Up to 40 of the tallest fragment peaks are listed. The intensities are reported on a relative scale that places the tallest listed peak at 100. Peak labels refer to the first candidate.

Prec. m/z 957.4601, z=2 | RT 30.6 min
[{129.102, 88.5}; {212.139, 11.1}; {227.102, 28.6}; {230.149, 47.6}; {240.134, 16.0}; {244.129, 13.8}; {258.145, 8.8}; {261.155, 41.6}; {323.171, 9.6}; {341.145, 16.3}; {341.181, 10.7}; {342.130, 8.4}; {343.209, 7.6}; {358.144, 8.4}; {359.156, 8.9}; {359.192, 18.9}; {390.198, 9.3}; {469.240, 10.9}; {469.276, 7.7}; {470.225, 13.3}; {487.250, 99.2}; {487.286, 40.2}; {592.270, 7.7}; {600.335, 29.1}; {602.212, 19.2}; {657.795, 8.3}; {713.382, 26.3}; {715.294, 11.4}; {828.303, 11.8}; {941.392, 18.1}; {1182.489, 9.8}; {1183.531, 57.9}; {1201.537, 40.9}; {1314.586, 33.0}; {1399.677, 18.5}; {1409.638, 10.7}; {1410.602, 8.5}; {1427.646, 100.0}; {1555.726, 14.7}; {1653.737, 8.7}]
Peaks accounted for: 261.155 y2 +NK, 390.198 y3 +E, 487.250 y4 +P, 600.335 y5 +L, 1201.537 y10, 1555.726 y13 +KPE, 258.145 b2 +KE, 359.192 b3 +T, 487.286 b4 +K, 713.382 b6 +PE, 1314.586 b11, 657.795 b11^2, 129.102 y1-18, 244.129 y2-17, 469.240 y4-18, 470.225 y4-17, 1183.531 y10-18, 592.270 y10-18^2, 1410.602 y12-17, 240.134 b2-18, 341.181 b3-18, 469.276 b4-18, 230.149 a2, 227.102 int(PE), 341.145 int(PEN), 358.144 int(EPM), 602.212 int(PMEED), 715.294 int(PMEEDL)
Putative peptide: KETKPEPMEEDLPENK - high
Mods: none; Monoisotopic mass: 1912.9088 Da; Intensity explained: 77%; Bonds covered: 8 of 15; Source protein: Stress-induced-phosphoprotein 1 (STIP1, P31948); Location: 207-222; Species: Homo sapiens; Precursor neutral mass: 1912.906 Da; Order not fixed by the main ion series: K1-E2, P5-E6, P7-D11, N15-K16

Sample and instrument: The biological material was derived from Homo sapiens. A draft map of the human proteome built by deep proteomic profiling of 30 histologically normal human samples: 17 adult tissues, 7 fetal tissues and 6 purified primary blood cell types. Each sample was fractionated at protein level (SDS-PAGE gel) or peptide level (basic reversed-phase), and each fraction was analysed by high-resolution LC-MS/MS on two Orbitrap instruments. Digestion was done with trypsin. Precursors were fragmented using HCD.